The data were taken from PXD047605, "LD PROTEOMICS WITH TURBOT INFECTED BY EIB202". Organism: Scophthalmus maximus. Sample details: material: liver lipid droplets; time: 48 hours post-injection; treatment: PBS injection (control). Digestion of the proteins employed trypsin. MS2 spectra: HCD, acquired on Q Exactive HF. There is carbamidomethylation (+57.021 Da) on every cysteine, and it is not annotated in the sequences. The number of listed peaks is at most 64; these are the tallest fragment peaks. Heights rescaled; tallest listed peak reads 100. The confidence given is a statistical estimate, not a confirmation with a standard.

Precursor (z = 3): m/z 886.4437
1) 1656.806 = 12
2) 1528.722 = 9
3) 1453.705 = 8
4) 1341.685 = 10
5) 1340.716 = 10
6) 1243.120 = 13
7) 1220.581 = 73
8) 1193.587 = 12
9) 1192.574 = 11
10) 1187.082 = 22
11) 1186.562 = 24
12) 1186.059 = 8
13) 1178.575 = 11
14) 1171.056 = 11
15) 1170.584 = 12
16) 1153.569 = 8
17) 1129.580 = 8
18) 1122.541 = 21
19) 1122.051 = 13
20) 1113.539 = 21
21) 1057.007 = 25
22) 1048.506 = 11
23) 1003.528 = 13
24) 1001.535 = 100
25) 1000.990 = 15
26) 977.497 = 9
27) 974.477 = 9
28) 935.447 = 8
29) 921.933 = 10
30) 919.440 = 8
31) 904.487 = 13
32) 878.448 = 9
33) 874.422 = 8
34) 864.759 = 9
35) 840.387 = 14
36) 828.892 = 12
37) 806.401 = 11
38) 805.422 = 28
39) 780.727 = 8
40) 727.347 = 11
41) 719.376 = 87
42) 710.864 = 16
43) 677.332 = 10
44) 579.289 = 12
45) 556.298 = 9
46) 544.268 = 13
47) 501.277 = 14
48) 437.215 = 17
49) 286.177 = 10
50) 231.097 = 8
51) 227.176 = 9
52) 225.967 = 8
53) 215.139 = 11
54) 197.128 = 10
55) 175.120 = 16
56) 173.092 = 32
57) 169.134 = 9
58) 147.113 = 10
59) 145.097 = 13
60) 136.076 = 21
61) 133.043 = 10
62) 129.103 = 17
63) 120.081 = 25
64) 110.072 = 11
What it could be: {"TAIEEIYRDEPPNQPVTTELWR": "99%"}
Molecular formula: C118H181N31O39; Calculated monoisotopic mass: 2656.3133 Da; Precursor mass error: -1.5 ppm; Bond coverage: 13 of 21; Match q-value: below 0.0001; Neutral mass: 2656.309 Da; Order not fixed by the main ion series: T1-A2, Y7-E10, P12-N13, T18-W21
Fragment assignments:
imm. Y 136.076
a(2) 145.097
int PV-28 169.134
b(2) 173.092
y(1) 175.120
int PV 197.128
int TE 231.097
b(3) 286.177
int PPNQ 437.215
y(8)^2 501.277
b(5) 544.268
y(9)-18^2 556.298
y(12)-17^2 710.864
y(12)^2 719.376
y(6) 805.422
b(14)^2 828.892
y(7) 904.487
b(17)^2 977.497
y(16)^2 1000.990
y(8) 1001.535
y(18)-17^2 1113.539
y(18)^2 1122.051
y(9) 1129.580
y(19)^2 1186.562
b(10) 1220.581
y(20)^2 1243.120
y(11) 1340.716
b(13) 1528.722
b(14) 1656.806